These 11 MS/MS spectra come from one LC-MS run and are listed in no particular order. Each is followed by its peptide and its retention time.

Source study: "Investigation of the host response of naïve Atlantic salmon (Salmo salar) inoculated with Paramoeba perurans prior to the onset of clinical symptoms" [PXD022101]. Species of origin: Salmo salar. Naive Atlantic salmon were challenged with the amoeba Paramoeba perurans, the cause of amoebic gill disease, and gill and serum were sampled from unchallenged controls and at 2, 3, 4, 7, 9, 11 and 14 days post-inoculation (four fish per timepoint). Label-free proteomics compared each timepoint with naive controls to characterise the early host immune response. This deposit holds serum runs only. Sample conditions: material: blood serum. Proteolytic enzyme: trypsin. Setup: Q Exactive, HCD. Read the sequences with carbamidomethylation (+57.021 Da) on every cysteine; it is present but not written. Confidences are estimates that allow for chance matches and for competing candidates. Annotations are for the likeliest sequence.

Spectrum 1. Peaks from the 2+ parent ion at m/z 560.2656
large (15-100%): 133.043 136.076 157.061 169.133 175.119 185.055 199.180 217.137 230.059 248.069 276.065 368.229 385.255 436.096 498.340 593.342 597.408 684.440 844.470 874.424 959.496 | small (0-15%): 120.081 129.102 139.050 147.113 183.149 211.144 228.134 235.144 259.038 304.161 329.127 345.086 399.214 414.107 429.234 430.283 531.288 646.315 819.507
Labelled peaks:
a1 133.043
y1 175.119
internal LP-CO 183.149
internal LP 211.144
a2 248.069
b2 276.065
y3-NH3 368.229
y3 385.255
b3 436.096
y4 498.340
y5 597.408
y6 684.440
y7 844.470
y8 959.496
Leading candidate: CDCSVLPLR (prob. 0.99)
RT: 28.4 min

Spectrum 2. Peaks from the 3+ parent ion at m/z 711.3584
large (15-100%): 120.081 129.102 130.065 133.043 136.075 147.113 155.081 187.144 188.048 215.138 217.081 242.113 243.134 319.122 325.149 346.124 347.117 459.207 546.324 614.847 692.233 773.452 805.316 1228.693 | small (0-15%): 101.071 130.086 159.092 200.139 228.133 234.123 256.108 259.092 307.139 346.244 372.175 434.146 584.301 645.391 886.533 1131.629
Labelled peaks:
immonium Q 101.071
y1-H2O 129.102
y1-NH3 130.086
a1 133.043
y1 147.113
internal PG 155.081
immonium W 159.092
internal TI-CO 187.144
internal AK 200.139
internal TI 215.138
internal SE 217.081
internal QV 228.133
internal PGS 242.113
internal EL 243.134
internal EE 259.092
a2 319.122
internal SEE 346.124
y3 346.244
b2 347.117
internal EEL 372.175
b3 434.146
internal SEEL 459.207
y5 546.324
internal PGSTIQ 584.301
y12 2+ 614.847
y6 645.391
b5 692.233
y7 773.452
b6 805.316
y8 886.533
y11 1131.629
y12 1228.693
Leading candidate: CWSEELVPGSTIQVAEAKK (prob. 0.99)
RT: 36.3 min

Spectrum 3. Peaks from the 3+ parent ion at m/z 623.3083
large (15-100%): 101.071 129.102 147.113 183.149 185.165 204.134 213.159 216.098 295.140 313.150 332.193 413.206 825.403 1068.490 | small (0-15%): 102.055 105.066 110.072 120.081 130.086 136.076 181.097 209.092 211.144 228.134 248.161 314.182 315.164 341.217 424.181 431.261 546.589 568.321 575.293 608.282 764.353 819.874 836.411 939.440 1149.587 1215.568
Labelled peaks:
immonium Q 101.071
immonium E 102.055
immonium H 110.072
immonium F 120.081
y1-H2O 129.102
y1-NH3 130.086
y1 147.113
a2 185.165
y2 204.134
b2 213.159
internal SQ 216.098
internal VQ 228.134
internal QPS-H2O 295.140
internal QPS 313.150
y3-H2O 314.182
y3-NH3 315.164
y3 332.193
b3 341.217
y7 2+ 413.206
y4 431.261
y5 568.321
y11 2+ 608.282
y14 2+ 764.353
y15-NH3 2+ 819.874
y7 825.403
y10 1068.490
y11 1215.568
Leading candidate: LVQPSQFGGEPCHVQGK (prob. 0.99)
RT: 23.0 min

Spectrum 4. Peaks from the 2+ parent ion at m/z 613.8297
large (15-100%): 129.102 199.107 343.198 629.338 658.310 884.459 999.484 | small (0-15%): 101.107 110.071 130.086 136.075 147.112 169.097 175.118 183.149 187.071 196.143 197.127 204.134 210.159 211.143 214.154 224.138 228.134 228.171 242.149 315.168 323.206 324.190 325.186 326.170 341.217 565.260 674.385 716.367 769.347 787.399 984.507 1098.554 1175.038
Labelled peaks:
a1 101.107
immonium Y 136.075
internal PA 169.097
y1 175.118
b2-H2O 210.159
b2-NH3 211.143
b2 228.171
y5 2+ 315.168
b3-H2O 325.186
b3-NH3 326.170
b3 343.198
y5 629.338
y6 716.367
y7 787.399
y8 884.459
y9 999.484
y10 1098.554
Leading candidate: KVDPASPPYPR (prob. 0.99)
RT: 17.5 min

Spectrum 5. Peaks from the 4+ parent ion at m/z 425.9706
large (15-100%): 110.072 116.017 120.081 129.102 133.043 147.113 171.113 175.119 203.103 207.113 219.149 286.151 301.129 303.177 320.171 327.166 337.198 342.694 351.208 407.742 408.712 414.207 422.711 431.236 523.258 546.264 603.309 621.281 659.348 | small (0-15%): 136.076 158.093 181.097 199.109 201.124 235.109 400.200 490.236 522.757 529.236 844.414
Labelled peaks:
immonium H 110.072
immonium F 120.081
immonium C(cam) 133.043
y1-NH3 158.093
internal PT-CO 171.113
y1 175.119
internal PT-H2O 181.097
internal PT 199.109
internal IS 201.124
internal SF-CO 207.113
internal SF 235.109
y2-NH3 286.151
y2 303.177
b3-NH3 320.171
b3 337.198
b6 2+ 342.694
y3-NH3 414.207
b7 2+ 422.711
y3 431.236
y4-NH3 529.236
y4 546.264
y5 659.348
b7 844.414
Leading candidate: KAHISFCPTLDQQR (prob. 0.99)
RT: 23.2 min

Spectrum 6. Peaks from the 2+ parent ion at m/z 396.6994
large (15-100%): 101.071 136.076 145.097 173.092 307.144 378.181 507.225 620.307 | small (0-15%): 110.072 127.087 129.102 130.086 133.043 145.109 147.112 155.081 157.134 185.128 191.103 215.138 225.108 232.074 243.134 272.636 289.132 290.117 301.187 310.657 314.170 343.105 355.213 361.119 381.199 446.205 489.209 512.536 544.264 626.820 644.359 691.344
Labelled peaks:
y1-H2O 129.102
y1-NH3 130.086
immonium C(cam) 133.043
a2 145.097
y1 147.112
b2-H2O 155.081
internal AL-CO 157.134
b2 173.092
internal AL 185.128
internal LE-CO 215.138
internal AC 232.074
internal LE 243.134
y2-H2O 289.132
y2-NH3 290.117
y2 307.144
y5 2+ 310.657
internal ALE 314.170
internal EAC-H2O 343.105
internal EAC 361.119
y3 378.181
y4-H2O 489.209
y4 507.225
y5 620.307
y6 691.344
Leading candidate: TALEACK (prob. 0.99)
RT: 10.3 min

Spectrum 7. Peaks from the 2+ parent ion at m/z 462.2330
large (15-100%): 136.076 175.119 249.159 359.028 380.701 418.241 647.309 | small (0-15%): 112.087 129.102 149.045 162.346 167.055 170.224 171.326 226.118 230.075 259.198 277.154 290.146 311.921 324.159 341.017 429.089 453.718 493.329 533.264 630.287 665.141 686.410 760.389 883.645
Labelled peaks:
immonium R-NH3 112.087
immonium Y 136.076
y1 175.119
internal ND 230.075
a2 249.159
b2 277.154
y2 290.146
y5 2+ 324.159
y6 2+ 380.701
y3 418.241
precursor-NH3 2+ 453.718
y4 533.264
y5-NH3 630.287
y5 647.309
y6 760.389
Leading candidate: YLNDKDR (prob. 0.99)
RT: 8.2 min

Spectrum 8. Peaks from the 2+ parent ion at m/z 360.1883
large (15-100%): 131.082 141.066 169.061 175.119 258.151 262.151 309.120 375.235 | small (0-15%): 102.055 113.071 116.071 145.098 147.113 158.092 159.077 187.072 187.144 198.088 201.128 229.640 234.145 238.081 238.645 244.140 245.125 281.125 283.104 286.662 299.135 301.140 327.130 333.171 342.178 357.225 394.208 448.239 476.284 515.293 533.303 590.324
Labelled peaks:
a1 102.055
y1-NH3 158.092
a2 159.077
b2-H2O 169.061
y1 175.119
b2 187.072
y4-H2O 2+ 229.640
y4 2+ 238.645
y2-H2O 244.140
y2-NH3 245.125
y5-H2O 2+ 258.151
y2 262.151
y6-H2O 2+ 286.662
b4-H2O 327.130
y3-H2O 357.225
y3 375.235
y4 476.284
y5-H2O 515.293
y5 533.303
y6 590.324
Leading candidate: EGGTLSR (prob. 0.99)
RT: 6.3 min

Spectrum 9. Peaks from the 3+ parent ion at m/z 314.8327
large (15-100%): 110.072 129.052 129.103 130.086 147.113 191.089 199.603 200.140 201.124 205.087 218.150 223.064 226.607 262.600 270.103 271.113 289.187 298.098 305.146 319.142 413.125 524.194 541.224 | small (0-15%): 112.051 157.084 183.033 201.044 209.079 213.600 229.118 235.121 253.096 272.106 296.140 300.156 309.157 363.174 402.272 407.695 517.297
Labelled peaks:
immonium H 110.072
y1-H2O 129.103
y1-NH3 130.086
y1 147.113
y2-H2O 200.140
y2-NH3 201.124
b3-NH3 2+ 205.087
b3 2+ 213.600
y2 218.150
internal DL 229.118
b4-NH3 2+ 262.600
internal CH-CO 270.103
b4 2+ 271.113
b2-NH3 272.106
y3 289.187
internal CH 298.098
internal DLA 300.156
precursor-NH3 3+ 309.157
b5-NH3 2+ 319.142
b6 2+ 363.174
y4 402.272
y7 2+ 407.695
internal CHD 413.125
y5 517.297
b4-NH3 524.194
b4 541.224
Leading candidate: KCHDLAAK (prob. 0.99)
RT: 1.1 min

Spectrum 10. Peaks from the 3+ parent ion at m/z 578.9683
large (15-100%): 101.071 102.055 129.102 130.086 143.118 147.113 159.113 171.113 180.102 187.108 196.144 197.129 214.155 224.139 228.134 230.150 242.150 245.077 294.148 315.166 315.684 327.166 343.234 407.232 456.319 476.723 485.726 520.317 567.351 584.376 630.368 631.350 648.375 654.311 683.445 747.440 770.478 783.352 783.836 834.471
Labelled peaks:
a1 101.071
immonium E 102.055
y1-H2O 129.102
y1-NH3 130.086
y1 147.113
internal SV-CO 159.113
internal SV 187.108
a2 214.155
b2-H2O 224.139
internal VQ 228.134
y2-CH4SO 230.150
b2 242.150
internal ED 245.077
y2 294.148
internal KGE 315.166
b6-H2O 2+ 327.166
y3-CH4SO 343.234
y3 407.232
y4-CH4SO 456.319
b9-H2O 2+ 485.726
y4 520.317
y5-CH4SO 584.376
y5-NH3 631.350
y5 648.375
b6-NH3 654.311
y6-CH4SO 683.445
y6 747.440
y7-CH4SO 770.478
b7-NH3 783.352
y7 834.471
Leading candidate: QLKGEDETSVQLIM(ox)K (prob. 0.99)
RT: 23.9 min

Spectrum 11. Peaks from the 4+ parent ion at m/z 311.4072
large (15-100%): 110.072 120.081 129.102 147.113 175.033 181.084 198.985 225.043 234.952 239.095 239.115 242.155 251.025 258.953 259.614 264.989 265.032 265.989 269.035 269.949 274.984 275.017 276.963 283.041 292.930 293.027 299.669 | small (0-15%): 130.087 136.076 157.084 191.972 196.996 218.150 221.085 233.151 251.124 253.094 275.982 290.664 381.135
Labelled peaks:
immonium H 110.072
immonium F 120.081
y1-H2O 129.102
y1-NH3 130.087
y1 147.113
y2 218.150
b2 239.115
y4 2+ 242.155
y5-H2O 2+ 290.664
y5 2+ 299.669
b3-H2O 381.135
Leading candidate: THCFVDHKAK (prob. 0.99)
RT: 7.1 min